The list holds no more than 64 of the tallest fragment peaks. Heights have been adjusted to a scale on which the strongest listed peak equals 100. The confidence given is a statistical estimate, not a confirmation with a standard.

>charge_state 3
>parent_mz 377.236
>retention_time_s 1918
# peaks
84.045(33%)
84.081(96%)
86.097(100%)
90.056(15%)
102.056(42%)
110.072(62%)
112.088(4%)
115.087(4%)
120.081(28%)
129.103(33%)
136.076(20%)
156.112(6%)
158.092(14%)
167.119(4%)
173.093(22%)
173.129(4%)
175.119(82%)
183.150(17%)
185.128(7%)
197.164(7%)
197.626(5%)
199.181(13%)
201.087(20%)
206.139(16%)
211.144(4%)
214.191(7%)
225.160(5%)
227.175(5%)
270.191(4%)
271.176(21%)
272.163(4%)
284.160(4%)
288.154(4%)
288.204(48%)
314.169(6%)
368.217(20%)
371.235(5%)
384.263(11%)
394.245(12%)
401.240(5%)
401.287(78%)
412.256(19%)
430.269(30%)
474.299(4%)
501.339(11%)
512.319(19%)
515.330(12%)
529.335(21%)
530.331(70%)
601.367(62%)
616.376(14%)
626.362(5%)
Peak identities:
ion	m/z
y1	175.119
y2	288.204
y3	401.287
y4	530.331
y5	601.367
b4	430.269
b5	529.335
y1-17	158.092
y2-18	270.191
y2-17	271.176
y3-17	384.263
y4-18	512.319
b2-17	225.160
b4-18	412.256
a2	214.191
a5	501.339
precursor-18^3+	371.235
internal-AE-28	173.093
internal-LI-28	199.181
internal-AE	201.087
internal-LI	227.175
internal-TVA	272.163
internal-STV	288.154
internal-AEL	314.169
internal-ISTV	401.240
imm E-18	84.045
imm K-17	84.081
imm L/I	86.097
imm E	102.056
imm R-17	112.088
Plausible peptides: {"KISTVAELIR": "near certain, 99%"}
Mods: none
Elemental formula: C50H92N14O15
Calculated mass: 1128.6867 Da
Explained intensity: 74%
Cleavages seen: 6 of 9
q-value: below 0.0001
Protein match: Large ribosomal subunit protein uL22 (rplV, Q1D770)
Location: 16-25
Protein's organism: Myxococcus xanthus
Measured neutral mass: 1128.686 Da

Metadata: Sampled organism(s): Myxococcus xanthus DK 1622. Conditions of this sample: strain: DK1622 derivative. Protein digestion was performed with trypsin. The instrument was Q Exactive.